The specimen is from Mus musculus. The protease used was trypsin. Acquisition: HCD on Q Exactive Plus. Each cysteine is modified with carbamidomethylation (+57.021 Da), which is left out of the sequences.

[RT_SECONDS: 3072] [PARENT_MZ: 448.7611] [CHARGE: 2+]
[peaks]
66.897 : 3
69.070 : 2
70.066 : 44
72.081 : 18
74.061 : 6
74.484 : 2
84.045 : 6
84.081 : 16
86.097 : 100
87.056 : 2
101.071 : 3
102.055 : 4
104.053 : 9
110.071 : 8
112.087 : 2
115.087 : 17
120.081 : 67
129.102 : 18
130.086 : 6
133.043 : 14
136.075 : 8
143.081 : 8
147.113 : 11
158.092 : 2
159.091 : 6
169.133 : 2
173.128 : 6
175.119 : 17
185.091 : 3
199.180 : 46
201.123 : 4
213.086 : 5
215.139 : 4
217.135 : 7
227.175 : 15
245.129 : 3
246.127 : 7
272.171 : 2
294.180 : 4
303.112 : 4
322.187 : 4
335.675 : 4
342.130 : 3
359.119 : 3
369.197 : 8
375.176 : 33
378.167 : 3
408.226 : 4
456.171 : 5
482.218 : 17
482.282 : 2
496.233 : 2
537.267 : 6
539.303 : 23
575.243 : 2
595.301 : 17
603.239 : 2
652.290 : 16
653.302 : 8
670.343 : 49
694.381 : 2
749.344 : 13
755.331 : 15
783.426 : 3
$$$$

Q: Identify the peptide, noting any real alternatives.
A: LIMGIGHR [confident]

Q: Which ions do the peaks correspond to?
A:
86.097  imm. L/I
104.053  imm. M
110.071  imm. H
112.087  imm. R-NH3
158.092  y1-NH3
175.119  y1
199.180  a2
227.175  b2
335.675  y6^2
369.197  y3
482.282  y4
539.303  y5
670.343  y6
783.426  y7

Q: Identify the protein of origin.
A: ATP-citrate synthase (Acly, Q91V92), residues 959 to 966.

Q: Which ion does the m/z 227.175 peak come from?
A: The peak at m/z 227.175 is b2: the first 2 residues (LI), charge 1+.